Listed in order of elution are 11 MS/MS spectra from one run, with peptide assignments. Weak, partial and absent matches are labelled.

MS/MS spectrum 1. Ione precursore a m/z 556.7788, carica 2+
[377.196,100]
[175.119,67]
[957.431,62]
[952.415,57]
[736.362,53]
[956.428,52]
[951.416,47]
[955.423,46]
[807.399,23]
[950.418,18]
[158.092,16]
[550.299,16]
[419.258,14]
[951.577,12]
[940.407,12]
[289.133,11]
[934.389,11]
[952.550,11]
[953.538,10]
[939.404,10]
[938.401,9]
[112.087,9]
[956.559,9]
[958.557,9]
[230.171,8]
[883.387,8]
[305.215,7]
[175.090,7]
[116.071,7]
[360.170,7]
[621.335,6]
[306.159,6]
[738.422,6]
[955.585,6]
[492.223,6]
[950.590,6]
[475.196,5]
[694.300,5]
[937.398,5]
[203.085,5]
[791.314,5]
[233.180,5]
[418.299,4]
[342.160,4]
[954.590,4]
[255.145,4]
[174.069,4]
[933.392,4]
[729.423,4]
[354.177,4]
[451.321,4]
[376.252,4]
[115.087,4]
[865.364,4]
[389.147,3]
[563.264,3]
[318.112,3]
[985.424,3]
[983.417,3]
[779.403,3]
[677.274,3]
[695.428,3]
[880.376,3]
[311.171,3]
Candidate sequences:
1) (+304.21)-NMADAMR (confidence 99%)
PTMs: a TMTpro tag on the N-terminus
Fragment ions: y3 = 377.196, y1 = 175.119, b4 = 736.362, b5 = 807.399, y1-NH3 = 158.092, b2 = 550.299, b1 = 419.258, y2-NH3 = 289.133, imm(R-NH3) = 112.087, tag ion = 305.215, y3-NH3 = 360.170, b3 = 621.335, y2 = 306.159, y4 = 492.223, y4-NH3 = 475.196, y6 = 694.300, MADA internal = 389.147, y5 = 563.264, MAD internal = 318.112, a5 = 779.403, y6-NH3 = 677.274

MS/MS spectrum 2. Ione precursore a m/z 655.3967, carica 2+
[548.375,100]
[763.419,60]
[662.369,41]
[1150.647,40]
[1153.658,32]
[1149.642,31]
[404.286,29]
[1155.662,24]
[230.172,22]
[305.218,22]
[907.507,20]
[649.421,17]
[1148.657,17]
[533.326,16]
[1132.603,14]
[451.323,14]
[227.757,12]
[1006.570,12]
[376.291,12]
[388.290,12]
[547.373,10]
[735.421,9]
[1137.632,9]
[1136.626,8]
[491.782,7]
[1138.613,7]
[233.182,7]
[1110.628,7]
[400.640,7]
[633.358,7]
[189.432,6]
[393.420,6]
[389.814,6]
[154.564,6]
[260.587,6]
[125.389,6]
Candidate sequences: unidentified

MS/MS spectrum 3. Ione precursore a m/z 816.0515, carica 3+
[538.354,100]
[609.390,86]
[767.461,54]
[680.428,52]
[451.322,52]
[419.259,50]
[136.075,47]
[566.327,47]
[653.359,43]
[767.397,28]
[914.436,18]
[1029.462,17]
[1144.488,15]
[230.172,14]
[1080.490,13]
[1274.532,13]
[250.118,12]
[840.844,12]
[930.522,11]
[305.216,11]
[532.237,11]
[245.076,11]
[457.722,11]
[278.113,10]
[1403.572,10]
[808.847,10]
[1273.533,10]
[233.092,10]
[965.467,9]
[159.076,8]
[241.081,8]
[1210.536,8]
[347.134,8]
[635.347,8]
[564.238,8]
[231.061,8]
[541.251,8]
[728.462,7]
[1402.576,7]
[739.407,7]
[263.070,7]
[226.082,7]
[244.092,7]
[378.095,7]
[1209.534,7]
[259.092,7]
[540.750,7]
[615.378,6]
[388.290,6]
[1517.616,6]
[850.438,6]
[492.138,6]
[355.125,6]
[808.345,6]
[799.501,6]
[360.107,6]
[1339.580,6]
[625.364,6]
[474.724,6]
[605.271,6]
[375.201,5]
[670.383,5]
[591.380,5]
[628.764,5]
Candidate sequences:
1) (+304.21)-NFSNM(+15.99)DDEENYSAASK(+304.21) (confidence 99%)
PTMs: a TMTpro tag on the N-terminus, oxidation on M5 and a TMTpro tag on K16
Fragment ions: y2 = 538.354, y3 = 609.390, y5 = 767.461, y4 = 680.428, y1 = 451.322, b1 = 419.259, imm(Y) = 136.075, b2 = 566.327, b3 = 653.359, b4 = 767.397, b5 = 914.436, b6 = 1029.462, b7 = 1144.488, b7-CH4SO = 1080.490, b8 iso1 = 1274.532, NY-CO internal = 250.118, y6 = 930.522, tag ion = 305.216, DE internal = 245.076, NY internal = 278.113, b9 iso1 = 1403.572, b8 = 1273.533, b6-CH4SO = 965.467, SA internal = 159.076, EE-H2O internal = 241.081, b8-CH4SO iso1 = 1210.536, b3-H2O = 635.347, DD internal = 231.061, b9 = 1402.576, a4 = 739.407, M(+15.99)D internal = 263.070, EN-H2O internal = 226.082, EN internal = 244.092, M(+15.99)DD internal = 378.095, b8-CH4SO = 1209.534, EE internal = 259.092, b5-CH4SO = 850.438, NM(+15.99)DD internal = 492.138, DDE internal = 360.107, a3 = 625.364, y3-H2O = 591.380

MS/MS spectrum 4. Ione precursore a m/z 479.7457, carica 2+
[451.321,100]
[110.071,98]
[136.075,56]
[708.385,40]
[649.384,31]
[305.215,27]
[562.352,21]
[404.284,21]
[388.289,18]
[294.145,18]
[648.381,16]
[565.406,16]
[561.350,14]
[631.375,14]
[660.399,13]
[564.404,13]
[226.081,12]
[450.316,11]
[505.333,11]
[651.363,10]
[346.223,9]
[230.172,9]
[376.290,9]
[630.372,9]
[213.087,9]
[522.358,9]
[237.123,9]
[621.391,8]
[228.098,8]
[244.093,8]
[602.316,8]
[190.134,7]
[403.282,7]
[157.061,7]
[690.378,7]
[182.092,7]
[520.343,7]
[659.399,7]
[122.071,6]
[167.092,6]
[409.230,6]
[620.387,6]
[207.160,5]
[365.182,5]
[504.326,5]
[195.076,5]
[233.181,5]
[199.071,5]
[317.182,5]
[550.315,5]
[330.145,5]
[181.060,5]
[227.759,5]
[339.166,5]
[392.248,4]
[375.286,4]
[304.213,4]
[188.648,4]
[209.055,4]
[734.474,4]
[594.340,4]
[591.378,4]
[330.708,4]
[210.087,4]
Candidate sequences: unassigned

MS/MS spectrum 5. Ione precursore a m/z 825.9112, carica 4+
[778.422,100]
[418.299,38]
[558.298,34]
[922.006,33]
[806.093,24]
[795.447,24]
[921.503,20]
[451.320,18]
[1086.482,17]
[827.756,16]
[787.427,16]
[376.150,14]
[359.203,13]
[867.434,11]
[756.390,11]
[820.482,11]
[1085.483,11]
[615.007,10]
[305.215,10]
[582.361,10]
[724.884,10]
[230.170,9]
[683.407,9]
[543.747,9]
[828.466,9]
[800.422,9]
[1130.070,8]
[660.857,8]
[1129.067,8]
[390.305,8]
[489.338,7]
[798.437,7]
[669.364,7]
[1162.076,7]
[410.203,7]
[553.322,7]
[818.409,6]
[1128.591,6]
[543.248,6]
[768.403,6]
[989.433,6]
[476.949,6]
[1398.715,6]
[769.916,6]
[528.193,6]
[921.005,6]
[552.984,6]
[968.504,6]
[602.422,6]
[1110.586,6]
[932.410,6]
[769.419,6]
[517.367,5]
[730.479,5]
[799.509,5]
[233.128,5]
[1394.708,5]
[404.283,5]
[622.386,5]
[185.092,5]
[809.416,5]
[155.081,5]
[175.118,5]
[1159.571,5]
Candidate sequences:
1) (+304.21)-VLVHRPHGPELDADPYDPGEEDPAQSR (confidence 60%)
Fragment ions: y5 = 558.298, y10 = 1085.483, tag ion = 305.215, y10^2 = 543.248, b14^2 = 921.005, b2 = 517.367, b1 = 404.283, y1 = 175.118

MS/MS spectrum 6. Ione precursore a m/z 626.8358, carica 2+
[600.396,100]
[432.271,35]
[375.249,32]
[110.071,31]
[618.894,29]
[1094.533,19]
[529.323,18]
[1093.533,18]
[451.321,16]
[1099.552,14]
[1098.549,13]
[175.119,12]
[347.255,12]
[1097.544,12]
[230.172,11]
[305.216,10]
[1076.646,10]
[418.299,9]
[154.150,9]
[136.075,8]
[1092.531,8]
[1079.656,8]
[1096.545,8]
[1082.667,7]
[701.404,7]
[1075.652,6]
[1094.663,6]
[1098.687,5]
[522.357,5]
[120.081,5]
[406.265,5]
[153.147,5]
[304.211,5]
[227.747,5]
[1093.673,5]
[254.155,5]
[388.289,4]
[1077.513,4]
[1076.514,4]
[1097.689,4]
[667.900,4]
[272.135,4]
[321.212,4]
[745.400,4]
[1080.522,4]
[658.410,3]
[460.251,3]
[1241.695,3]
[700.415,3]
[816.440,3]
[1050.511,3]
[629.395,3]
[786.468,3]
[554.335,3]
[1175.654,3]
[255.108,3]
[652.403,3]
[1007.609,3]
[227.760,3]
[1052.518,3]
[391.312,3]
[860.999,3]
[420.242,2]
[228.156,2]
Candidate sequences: not identified

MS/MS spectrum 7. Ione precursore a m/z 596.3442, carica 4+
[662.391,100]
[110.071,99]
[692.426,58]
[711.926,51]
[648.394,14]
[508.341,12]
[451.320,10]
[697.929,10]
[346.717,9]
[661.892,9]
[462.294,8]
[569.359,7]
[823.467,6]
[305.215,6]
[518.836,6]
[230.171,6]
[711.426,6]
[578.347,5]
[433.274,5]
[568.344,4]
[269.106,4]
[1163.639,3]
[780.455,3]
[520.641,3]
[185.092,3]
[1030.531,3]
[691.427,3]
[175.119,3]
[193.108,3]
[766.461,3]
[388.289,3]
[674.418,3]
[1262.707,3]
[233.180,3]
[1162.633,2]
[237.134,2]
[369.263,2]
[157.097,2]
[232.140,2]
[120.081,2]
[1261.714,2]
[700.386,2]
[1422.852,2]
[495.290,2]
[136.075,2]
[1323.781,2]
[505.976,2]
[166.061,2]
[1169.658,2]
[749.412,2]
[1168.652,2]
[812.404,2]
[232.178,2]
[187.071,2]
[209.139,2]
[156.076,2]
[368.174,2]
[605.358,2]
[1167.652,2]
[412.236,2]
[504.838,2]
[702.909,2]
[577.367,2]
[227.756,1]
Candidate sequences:
1) (+304.21)-K(+304.21)GEITGEVHMPSGK(+304.21) (confidence 99%)
PTMs: a TMTpro tag on the N-terminus, a TMTpro tag on K1 and a TMTpro tag on K14
Fragment ions: b7^2 = 662.391, imm(H) = 110.071, y4 = 692.426, b8^2 = 711.926, y2 = 508.341, y1 = 451.320, y4^2 = 346.717, b3^2 = 462.294, b5^2 = 569.359, y5 = 823.467, tag ion = 305.215, b4^2 = 518.836, y3-NH3 = 578.347, HM internal = 269.106, b9^2 = 780.455, b9^3 = 520.641, PS internal = 185.092, y4-H2O = 674.418, VH internal = 237.134, b1^2 = 369.263, PS-CO internal = 157.097, b8 = 1422.852, b7 = 1323.781, GE internal = 187.071, VH-CO internal = 209.139, VHM internal = 368.174, y5^2 = 412.236, y3-H2O = 577.367

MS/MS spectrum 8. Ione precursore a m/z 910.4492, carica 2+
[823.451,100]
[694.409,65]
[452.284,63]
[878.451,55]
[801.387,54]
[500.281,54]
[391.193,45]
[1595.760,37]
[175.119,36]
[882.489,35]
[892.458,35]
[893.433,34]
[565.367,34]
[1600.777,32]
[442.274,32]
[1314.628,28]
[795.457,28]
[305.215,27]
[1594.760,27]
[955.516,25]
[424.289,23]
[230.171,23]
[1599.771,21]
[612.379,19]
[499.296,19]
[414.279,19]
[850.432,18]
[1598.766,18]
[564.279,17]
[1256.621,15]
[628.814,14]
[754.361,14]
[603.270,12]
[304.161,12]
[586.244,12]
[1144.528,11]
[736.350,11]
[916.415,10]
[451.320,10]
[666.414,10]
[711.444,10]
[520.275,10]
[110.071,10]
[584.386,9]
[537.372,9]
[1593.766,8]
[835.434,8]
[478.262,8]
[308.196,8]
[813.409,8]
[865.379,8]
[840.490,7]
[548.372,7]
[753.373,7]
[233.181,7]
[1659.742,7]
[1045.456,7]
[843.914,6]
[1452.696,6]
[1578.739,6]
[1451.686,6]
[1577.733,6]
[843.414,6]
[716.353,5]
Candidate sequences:
1) (+304.21)-HGIVEDWDLM(+15.99)ER (confidence 99%)
PTMs: a TMTpro tag on the N-terminus and oxidation on M10
Fragment ions: p-CH4SO^2 = 878.451, y6-CH4SO = 801.387, y4-CH4SO = 500.281, y1 = 175.119, b1 = 442.274, y11-CH4SO = 1314.628, tag ion = 305.215, b6 = 955.516, b3 = 612.379, b2 = 499.296, a1 = 414.279, y4 = 564.279, b8 = 1256.621, b8^2 = 628.814, y2 = 304.161, y9-CH4SO = 1144.528, y7-CH4SO = 916.415, b4 = 711.444, imm(H) = 110.071, a3 = 584.386, b6^2 = 478.262, y6 = 865.379, b5 = 840.490, y8-CH4SO = 1045.456

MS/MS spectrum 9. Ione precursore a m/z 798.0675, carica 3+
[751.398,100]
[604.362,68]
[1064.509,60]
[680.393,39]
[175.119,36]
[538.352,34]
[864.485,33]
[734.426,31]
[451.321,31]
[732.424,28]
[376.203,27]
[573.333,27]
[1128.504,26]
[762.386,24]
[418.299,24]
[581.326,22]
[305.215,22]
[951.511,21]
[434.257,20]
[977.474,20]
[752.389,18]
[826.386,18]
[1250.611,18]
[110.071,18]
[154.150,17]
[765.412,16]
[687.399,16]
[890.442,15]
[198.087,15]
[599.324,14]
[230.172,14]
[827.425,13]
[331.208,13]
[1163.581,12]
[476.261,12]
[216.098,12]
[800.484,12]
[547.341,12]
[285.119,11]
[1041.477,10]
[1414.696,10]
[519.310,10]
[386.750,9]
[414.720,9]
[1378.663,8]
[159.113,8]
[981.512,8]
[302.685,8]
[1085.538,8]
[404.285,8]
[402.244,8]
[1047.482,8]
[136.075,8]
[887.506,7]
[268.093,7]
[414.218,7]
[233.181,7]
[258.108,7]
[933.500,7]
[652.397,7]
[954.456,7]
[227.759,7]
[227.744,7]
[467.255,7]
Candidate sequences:
1) (+304.21)-EFVM(+15.99)QEAQQNDDVSK(+304.21) (confidence 99%)
PTMs: a TMTpro tag on the N-terminus, oxidation on M4 and a TMTpro tag on K15
Fragment ions: b3 = 680.393, y2 = 538.352, y1 = 451.321, b2 = 581.326, tag ion = 305.215, b1 = 434.257, b4 = 827.425, y6 = 981.512, a3 = 652.397

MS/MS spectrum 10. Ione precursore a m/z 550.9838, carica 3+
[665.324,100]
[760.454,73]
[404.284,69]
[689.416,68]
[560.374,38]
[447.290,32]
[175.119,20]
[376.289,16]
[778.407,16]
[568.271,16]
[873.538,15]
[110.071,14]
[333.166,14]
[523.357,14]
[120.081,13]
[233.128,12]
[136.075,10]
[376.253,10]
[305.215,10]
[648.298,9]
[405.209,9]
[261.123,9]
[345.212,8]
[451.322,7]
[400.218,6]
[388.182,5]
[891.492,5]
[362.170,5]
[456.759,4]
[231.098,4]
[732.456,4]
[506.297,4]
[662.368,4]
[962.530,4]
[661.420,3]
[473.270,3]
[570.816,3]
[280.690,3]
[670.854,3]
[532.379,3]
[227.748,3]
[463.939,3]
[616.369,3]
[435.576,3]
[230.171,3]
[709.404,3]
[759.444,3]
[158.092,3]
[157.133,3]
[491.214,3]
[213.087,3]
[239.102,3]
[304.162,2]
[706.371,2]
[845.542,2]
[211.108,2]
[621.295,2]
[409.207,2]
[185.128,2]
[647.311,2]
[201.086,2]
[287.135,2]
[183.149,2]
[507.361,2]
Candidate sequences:
1) (+304.21)-AALEALLPYTER (confidence 99%)
PTMs: a TMTpro tag on the N-terminus
Fragment ions: y5 = 665.324, b5 = 760.454, b4 = 689.416, b3 = 560.374, b2 = 447.290, y1 = 175.119, y6 = 778.407, y4 = 568.271, b6 = 873.538, y5^2 = 333.166, PY-CO internal = 233.128, imm(Y) = 136.075, b1 = 376.253, tag ion = 305.215, y5-NH3 = 648.298, y3 = 405.209, PY internal = 261.123, y3-NH3 = 388.182, y7 = 891.492, PYT internal = 362.170, TE internal = 231.098, a5 = 732.456, y8 = 962.530, a4 = 661.420, a3 = 532.379, y1-NH3 = 158.092, AL-CO internal = 157.133, PYTE internal = 491.214, TE-H2O internal = 213.087, y2 = 304.162, a6 = 845.542, AL internal = 185.128, y5-H2O = 647.311, EA internal = 201.086, y2-NH3 = 287.135

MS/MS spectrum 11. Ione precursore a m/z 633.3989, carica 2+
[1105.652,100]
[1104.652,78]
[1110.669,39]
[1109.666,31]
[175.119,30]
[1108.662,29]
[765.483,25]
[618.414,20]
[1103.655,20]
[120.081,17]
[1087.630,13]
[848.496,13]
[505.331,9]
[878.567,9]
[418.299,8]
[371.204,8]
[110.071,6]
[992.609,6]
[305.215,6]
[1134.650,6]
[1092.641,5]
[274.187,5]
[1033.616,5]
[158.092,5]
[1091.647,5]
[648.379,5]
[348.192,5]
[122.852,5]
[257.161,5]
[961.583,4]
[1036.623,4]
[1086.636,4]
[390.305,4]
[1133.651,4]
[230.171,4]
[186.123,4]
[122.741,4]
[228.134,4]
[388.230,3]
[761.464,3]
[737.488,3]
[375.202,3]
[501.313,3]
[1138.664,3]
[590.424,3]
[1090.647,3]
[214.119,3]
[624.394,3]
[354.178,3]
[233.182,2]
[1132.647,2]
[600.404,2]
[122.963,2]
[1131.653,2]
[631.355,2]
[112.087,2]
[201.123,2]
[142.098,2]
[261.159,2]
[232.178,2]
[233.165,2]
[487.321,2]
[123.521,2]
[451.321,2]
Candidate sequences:
1) (+304.21)-LSLFLNVR (confidence 99%)
PTMs: a TMTpro tag on the N-terminus
Fragment ions: y1 = 175.119, b4 = 765.483, b3 = 618.414, imm(F) = 120.081, y7 = 848.496, b2 = 505.331, b5 = 878.567, b1 = 418.299, y3-NH3 = 371.204, b6 = 992.609, tag ion = 305.215, y2 = 274.187, y1-NH3 = 158.092, y5 = 648.379, SLF internal = 348.192, y2-NH3 = 257.161, a1 = 390.305, y3 = 388.230, y6 = 761.464, a4 = 737.488, FLN internal = 375.202, y4 = 501.313, a3 = 590.424, p-H2O^2 = 624.394, b3-H2O = 600.404, y5-NH3 = 631.355, imm(R-NH3) = 112.087, b2-H2O = 487.321

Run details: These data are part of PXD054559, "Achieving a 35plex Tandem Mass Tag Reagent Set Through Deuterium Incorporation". Species: Homo sapiens. Recorded for this sample: material: cells. The protein sample was treated with trypsin for digestion. Spectra were acquired by HCD fragmentation.